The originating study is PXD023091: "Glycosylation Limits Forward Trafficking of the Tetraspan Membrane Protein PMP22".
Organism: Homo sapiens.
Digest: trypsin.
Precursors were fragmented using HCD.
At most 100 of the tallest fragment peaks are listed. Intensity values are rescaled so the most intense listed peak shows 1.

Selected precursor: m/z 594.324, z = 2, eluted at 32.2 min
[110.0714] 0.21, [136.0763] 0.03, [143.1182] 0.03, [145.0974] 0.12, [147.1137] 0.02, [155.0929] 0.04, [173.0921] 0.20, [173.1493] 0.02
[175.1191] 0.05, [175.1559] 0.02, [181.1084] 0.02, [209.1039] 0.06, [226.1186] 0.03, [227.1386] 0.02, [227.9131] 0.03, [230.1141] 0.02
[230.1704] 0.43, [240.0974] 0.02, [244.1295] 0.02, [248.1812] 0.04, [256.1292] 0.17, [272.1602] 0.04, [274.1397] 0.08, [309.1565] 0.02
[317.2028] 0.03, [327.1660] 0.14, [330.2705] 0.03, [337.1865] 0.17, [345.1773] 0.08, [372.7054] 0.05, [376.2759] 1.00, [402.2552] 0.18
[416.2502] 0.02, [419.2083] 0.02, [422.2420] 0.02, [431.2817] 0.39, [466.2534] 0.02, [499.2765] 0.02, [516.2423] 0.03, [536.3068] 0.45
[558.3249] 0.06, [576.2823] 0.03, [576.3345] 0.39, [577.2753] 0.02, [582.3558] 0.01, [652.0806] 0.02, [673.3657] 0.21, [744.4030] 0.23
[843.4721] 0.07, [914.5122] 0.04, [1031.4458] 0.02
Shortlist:
* TATAVAHC[Carbamidomethyl]K[TMT6plex] (99%)
PTMs: carbamidomethylation on C8 and a TMT 6/10/11-plex tag on K9
Calculated mass: 1186.6331 Da
Backbone bonds with an ion: 7 of 8
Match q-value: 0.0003
Taxon: Homo sapiens
Order taken from the database: T1-A2
Fragment assignments:
  110.0714 immonium H
  145.0974 a2+
  173.0921 b2+
  181.1084 AH-CO internal
  209.1039 AH internal
  226.1186 ATA-H2O internal
  230.1704 whole tag
  244.1295 ATA internal
  256.1292 b3-H2O+
  272.1602 TAV internal
  274.1397 b3+
  327.1660 b4-H2O+
  345.1773 b4+
  372.7054 y4++
  376.2759 y1+
  422.2420 y5++
  499.2765 y7-H2O++
  536.3068 y2+
  673.3657 y3+
  744.4030 y4+
  843.4721 y5+
  914.5122 y6+